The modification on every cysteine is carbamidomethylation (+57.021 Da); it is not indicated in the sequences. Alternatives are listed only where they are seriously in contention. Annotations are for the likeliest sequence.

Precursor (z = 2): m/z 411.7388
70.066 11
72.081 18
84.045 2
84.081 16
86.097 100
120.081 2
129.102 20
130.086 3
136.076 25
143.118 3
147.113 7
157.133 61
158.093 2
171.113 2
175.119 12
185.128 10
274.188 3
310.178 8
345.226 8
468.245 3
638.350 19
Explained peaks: 147.113 y(1), 310.178 y(2), 468.245 y(4), 638.350 y(6), 185.128 b(2), 129.102 y(1)-H2O, 130.086 y(1)-NH3, 157.133 a(2), 143.118 int LG-CO, 171.113 int LG, 84.081 K-NH3 immonium, 86.097 L/I immonium, 136.076 Y immonium
Proposed sequence: ALGLGTYK (confidence 99%)
Modified residues: none
Formula: C38H63N9O11
Monoisotopic mass: 821.4647 Da
Mass error: -2.0 ppm
Share of listed intensity explained: 83%
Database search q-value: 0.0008
From protein: Carbamoyl phosphate synthase small chain (carA, A0A4Y4B5E5)
Location: 280-287
Stretches of unproven order: A1-L2, G3-L4, G5-T6

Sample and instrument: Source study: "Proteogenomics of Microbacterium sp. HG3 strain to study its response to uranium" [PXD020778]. organism=Microbacterium sp. Sample details: strain: HG3. Protein cleavage by trypsin. Source instrument: Q Exactive HF.